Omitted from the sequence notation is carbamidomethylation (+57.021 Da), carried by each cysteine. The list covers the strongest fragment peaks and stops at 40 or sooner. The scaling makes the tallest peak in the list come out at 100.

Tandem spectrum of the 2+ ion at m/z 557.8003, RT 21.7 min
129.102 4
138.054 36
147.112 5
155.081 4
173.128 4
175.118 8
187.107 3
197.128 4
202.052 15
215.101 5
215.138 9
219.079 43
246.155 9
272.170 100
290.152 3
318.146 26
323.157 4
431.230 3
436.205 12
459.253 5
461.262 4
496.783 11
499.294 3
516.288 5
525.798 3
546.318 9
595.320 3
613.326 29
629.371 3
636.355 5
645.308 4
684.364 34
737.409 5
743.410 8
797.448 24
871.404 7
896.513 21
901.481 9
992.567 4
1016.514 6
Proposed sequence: AM(ox)VLAGPPGTGK [0.99]
Mods: oxidation on M2; Share of listed intensity explained: 42%; Cleavages seen: 6 of 11; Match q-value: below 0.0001; Species: Caenorhabditis elegans; Neutral mass: 1113.586 Da; Order taken from the database: A1-M2, G6-P7, P8-G11
Fragment annotation: y1 +K = 147.112; y5 = 459.253; y7 +GP = 613.326; y8 +A = 684.364; y9 +L = 797.448; y10 +V = 896.513; b2 +AM(ox) = 219.079; b3 +V = 318.146; b4 +L = 431.230; y1-H2O = 129.102; y2-NH3 = 187.107; y7-H2O = 595.320; b2-CH4SO = 155.081; a3 = 290.152; precursor-CH4SO^2 = 525.798

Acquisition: The sample was taken from Caenorhabditis elegans. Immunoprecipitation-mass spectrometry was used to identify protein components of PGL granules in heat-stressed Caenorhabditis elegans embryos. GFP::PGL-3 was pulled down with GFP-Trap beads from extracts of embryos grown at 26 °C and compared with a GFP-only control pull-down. Sample conditions: material: embryos; treatment: heat stress (26 °C); extract: GFP-Trap immunoprecipitation. Digest: trypsin. Acquisition: HCD on Orbitrap Exploris 480.